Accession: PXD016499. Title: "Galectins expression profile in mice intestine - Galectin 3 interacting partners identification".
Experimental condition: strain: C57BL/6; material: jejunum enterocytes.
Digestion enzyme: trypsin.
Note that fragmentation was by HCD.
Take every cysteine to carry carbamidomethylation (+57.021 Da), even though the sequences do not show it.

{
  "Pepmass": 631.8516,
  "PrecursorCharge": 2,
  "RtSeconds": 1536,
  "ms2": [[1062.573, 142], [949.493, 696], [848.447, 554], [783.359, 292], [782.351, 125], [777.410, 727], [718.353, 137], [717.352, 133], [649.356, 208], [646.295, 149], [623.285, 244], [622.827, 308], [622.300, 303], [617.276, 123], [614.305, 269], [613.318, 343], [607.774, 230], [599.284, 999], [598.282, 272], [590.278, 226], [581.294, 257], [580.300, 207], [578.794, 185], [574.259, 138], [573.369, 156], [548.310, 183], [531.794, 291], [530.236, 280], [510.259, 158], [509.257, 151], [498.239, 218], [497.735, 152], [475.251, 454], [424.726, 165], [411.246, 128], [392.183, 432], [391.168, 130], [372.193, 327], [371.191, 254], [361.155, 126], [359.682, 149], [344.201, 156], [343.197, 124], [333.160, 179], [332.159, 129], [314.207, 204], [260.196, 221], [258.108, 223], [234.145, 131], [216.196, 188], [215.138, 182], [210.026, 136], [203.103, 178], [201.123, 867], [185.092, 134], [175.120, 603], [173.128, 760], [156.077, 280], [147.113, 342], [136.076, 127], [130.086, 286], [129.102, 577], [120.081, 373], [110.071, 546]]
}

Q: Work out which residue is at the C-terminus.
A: The residue is arginine (R).

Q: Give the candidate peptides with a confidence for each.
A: SLLTAGATHHVR
How sure: 99%

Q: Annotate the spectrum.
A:
175.12  y1+
411.25  y3+
548.31  y4+
649.36  y5+
777.41  y7+
848.45  y8+
424.73  y8++
949.49  y9+
475.25  y9++
1062.57  y10+
531.79  y10++
201.12  b2+
314.21  b3+
173.13  a2+
343.20  internal LTAG
110.07  imm. H

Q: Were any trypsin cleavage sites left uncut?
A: No.

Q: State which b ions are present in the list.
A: b2 and b3.

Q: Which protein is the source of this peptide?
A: Desmoglein-2 (Dsg2, O55111), residues 729 to 740 (not unique: other genes encoding it, 1).

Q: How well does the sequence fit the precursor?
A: The calculated m/z is 631.8518, so the error is -0.4 ppm.